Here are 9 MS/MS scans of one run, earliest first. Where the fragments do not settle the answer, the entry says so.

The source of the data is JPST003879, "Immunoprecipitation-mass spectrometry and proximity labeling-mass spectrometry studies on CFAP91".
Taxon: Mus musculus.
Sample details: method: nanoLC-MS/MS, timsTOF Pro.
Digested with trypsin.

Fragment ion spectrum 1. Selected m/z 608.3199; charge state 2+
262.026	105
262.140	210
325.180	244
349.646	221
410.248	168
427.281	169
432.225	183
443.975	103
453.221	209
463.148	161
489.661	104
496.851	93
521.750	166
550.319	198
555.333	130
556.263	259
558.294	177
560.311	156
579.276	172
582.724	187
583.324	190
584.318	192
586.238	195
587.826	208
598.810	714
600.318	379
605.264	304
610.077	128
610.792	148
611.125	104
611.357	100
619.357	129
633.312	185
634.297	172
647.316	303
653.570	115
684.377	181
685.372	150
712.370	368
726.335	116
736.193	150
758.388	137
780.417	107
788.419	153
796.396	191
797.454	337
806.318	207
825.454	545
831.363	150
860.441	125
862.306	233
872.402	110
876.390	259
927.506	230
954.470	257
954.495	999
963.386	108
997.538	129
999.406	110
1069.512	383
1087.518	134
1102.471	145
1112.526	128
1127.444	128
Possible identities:
1) [+57.0215]-RLQQELEDK, probability 0.40
2) something unlisted, probability 0.60
Observed mass: 1214.625 Da
What each peak is: 262.140 [y2], 427.281 [a3], 555.333 [a4], 583.324 [b4], 633.312 [y5], 684.377 [a5], 712.370 [b5], 797.454 [a6], 825.454 [b6], 872.402 [y7-NH3], 954.495 [b7], 1069.512 [b8]

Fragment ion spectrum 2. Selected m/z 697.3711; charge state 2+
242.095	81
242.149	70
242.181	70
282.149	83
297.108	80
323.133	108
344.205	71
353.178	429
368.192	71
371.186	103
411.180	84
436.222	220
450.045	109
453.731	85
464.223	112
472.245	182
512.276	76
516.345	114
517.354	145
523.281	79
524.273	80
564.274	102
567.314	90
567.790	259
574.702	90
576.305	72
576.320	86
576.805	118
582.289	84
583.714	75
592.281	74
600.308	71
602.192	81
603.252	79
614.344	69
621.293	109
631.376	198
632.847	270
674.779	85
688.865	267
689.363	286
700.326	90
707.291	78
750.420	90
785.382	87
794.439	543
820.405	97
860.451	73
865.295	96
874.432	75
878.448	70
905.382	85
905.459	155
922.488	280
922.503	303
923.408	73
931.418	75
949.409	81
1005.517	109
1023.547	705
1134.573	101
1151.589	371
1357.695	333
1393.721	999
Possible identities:
1) ELQTQYDALK[+57.0215]K, probability 0.65
2) ELQTQYDALKK[+57.0215], probability 0.05
3) something unlisted, probability 0.30
Same sequence; the site is what is uncertain.
Observed mass: 1392.728 Da
What each peak is, taking the likeliest candidate: 242.149 [int LQ], 353.178 [b3-H2O], 371.186 [b3], 472.245 [b4], 512.276 [y8^2], 516.345 [y4], 567.790 [y9-NH3^2], 576.305 [y9^2], 582.289 [b5-H2O], 600.308 [b5], 614.344 [y5-NH3], 631.376 [y5], 632.847 [y10^2], 688.865 [precursor-NH3^2], 689.363 [precursor-NH3^2 M+1], 794.439 [y6], 905.459 [y7-NH3], 922.503 [y7], 931.418 [b8-H2O], 949.409 [b8], 1005.517 [y8-H2O], 1023.547 [y8], 1134.573 [y9-NH3], 1151.589 [y9], 1393.721 [precursor]

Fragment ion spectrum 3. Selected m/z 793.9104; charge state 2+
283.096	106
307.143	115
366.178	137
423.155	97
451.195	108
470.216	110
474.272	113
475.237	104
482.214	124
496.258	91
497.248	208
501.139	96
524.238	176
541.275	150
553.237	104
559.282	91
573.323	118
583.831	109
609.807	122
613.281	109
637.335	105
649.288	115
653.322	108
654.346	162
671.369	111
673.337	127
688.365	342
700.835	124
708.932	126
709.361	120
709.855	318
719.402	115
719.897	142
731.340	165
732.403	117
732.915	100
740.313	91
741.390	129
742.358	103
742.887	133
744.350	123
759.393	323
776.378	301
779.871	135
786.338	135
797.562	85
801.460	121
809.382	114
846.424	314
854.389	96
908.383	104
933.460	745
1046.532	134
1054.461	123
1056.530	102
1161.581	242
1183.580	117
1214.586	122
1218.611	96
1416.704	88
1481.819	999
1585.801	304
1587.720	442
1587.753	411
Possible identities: not identified
Observed mass: 1585.806 Da

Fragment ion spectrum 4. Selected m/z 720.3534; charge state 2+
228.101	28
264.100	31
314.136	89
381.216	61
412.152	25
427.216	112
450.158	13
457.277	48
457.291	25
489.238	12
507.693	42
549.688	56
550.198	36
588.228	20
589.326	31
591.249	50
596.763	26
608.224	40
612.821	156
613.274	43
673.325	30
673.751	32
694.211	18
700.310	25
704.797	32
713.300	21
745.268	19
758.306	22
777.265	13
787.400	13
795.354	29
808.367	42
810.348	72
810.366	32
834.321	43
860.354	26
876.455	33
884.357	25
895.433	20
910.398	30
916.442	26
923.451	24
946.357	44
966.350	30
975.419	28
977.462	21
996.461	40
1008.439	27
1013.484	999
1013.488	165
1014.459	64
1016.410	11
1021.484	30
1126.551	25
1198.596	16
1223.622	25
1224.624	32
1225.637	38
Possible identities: no confident match
Observed mass: 1438.692 Da

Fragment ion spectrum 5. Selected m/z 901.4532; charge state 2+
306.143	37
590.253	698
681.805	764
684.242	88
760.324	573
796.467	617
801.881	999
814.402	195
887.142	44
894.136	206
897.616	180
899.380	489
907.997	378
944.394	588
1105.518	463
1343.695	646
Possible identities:
1) NDTKED[+57.0215]VFVHQTAIK, probability 0.20
2) NDTKE[+57.0215]DVFVHQTAIK, probability 0.20
3) something unlisted, probability 0.60
Same sequence; the site is what is uncertain.
Observed mass: 1800.892 Da
What each peak is, taking the likeliest candidate: 760.324 [b6], 796.467 [y7], 1105.518 [b9], 1343.695 [y11]

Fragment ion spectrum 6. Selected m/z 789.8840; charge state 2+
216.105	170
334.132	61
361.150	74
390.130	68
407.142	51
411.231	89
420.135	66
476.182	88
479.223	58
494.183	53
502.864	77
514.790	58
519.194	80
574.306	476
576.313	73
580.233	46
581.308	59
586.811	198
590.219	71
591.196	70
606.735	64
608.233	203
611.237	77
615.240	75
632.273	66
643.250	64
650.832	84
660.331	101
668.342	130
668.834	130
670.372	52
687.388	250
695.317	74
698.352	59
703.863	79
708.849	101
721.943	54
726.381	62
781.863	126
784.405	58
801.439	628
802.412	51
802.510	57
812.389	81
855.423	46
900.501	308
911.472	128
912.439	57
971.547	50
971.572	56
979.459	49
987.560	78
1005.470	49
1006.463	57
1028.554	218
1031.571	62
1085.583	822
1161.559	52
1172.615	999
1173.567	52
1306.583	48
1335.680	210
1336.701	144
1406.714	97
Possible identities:
1) [+57.0215]-DAYSGGAVNLYHVR, probability 0.85
2) something unlisted, probability 0.15
Molecular formula: C69H103N21O22 | Matched intensity: 62% | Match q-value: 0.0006 | Observed mass: 1577.753 Da
What each peak is: 476.182 [b4-H2O], 494.183 [b4], 514.790 [y9^2], 574.306 [y4], 580.233 [a6], 586.811 [y11^2], 590.219 [b6-H2O], 608.233 [b6], 668.342 [y12^2], 670.372 [y5-NH3], 687.388 [y5], 703.863 [y13^2], 784.405 [y6-NH3], 801.439 [y6], 900.501 [y7], 971.547 [y8], 1005.470 [b10], 1028.554 [y9], 1085.583 [y10], 1172.615 [y11], 1335.680 [y12], 1406.714 [y13]

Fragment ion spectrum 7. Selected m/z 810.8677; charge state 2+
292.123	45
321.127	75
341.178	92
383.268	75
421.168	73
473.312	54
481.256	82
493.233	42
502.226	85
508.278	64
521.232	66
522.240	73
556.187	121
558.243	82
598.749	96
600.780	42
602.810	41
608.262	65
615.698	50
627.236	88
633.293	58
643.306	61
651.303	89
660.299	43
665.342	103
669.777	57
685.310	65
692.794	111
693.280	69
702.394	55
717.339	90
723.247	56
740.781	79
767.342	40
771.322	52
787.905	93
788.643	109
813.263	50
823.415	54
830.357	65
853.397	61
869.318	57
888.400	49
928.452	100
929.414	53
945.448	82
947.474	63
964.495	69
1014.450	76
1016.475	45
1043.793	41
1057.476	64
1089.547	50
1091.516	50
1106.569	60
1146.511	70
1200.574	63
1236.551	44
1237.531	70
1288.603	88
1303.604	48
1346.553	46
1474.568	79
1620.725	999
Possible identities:
1) [+57.0215]-DFTVSALHGDMDQK, probability 0.55
2) D[+57.0215]FTVSALHGDMDQK, probability 0.15
3) something unlisted, probability 0.30
Same sequence; the site is what is uncertain.
Observed mass: 1619.721 Da
What each peak is, taking the likeliest candidate: 292.123 [a2], 421.168 [b3], 493.233 [b9^2], 502.226 [b4-H2O], 521.232 [y4], 600.780 [y11^2], 651.303 [y12^2], 660.299 [b6-H2O], 693.280 [y6], 928.452 [b8], 1014.450 [y9], 1346.553 [b12]

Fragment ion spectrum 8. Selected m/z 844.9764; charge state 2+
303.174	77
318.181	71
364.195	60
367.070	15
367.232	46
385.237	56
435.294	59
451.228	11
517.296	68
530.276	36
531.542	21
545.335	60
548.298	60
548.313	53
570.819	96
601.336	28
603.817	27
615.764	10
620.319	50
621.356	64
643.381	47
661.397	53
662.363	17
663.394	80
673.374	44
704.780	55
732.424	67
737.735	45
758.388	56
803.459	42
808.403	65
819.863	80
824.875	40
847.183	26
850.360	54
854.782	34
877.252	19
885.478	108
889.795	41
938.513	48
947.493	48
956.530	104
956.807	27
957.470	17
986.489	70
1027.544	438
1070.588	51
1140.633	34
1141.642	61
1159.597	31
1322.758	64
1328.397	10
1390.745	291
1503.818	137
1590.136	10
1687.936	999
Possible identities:
1) AILSYLAAKYNLYGK isolated at M+1, probability 0.99
Molecular formula: C81H126N18O21 | Matched intensity: 60% | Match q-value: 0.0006 | Observed mass: 1687.938 Da (M+1 peak)
What each peak is: 367.232 [b4-H2O], 385.237 [b4], 548.313 [b5], 570.819 [y10^2], 643.381 [b6-H2O], 661.397 [b6], 732.424 [b7], 803.459 [b8], 885.478 [y7], 956.530 [y8], 1027.544 [y9], 1140.633 [y10], 1141.642 [y10 M+1], 1390.745 [y12], 1503.818 [y13], 1687.936 [precursor]

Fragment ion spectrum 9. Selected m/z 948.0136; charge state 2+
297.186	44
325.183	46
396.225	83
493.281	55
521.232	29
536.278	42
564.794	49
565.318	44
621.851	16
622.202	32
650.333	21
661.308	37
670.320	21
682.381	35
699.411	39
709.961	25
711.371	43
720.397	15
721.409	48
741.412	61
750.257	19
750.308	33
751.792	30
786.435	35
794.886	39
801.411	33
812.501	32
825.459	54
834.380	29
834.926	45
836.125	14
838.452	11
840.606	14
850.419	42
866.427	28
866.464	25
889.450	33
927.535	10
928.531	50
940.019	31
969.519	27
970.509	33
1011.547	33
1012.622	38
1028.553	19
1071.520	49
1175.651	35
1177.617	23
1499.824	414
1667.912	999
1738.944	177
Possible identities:
1) [+57.0215]-VAPAPAGVFTDIPISNIR, probability 0.90
Molecular formula: C86H139N23O25 | Matched intensity: 64% | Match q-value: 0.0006 | Observed mass: 1894.013 Da
What each peak is: 325.183 [b3], 396.225 [b4], 493.281 [b5], 682.381 [y6-NH3], 699.411 [y6], 720.397 [b8], 741.412 [y14-H2O^2], 812.501 [y7], 825.459 [y16-H2O^2], 927.535 [y8], 1011.547 [y9-NH3], 1175.651 [y10], 1499.824 [y14], 1667.912 [y16], 1738.944 [y17]